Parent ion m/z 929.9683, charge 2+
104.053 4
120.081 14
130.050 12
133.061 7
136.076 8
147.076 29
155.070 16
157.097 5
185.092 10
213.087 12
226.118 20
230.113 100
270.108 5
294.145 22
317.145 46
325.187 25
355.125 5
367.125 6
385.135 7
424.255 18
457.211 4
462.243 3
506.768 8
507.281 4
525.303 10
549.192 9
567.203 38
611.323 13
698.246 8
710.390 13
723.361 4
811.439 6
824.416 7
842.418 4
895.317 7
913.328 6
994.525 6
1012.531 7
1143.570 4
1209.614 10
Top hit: [+42.0106]-MIPQVVTSETVAMISPN (90%)
Modifications: acetylation on the N-terminus
Theoretical neutral mass: 1857.9216 Da
Share of listed intensity explained: 48%
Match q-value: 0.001
Protein match: Membrane-spanning 4-domains subfamily A member 6B (Ms4a6b, Q99N09)
Protein positions: 1-17
Taxon: Mus musculus
Order not shown by the fragments: M1-V5, S8-I14
Peaks accounted for: 133.061 [y_1], 230.113 [y_2], 317.145 [y_3], 611.323 [b_5], 710.390 [b_6], 811.439 [b_7], 213.087 [y_2-NH3], 1209.614 [b_11-H2O], 325.187 [internal PQV], 424.255 [internal PQVV], 525.303 [internal PQVVT], 104.053 [immonium M]

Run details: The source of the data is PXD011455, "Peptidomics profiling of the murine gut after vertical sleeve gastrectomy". Biological source: Mus musculus. Conditions of this sample: extract: 80% acetonitrile supernatant, HLB solid phase extraction, reduced and alkylated peptides. The peptides were not produced by a protease digestion step. The instrument used was Q Exactive.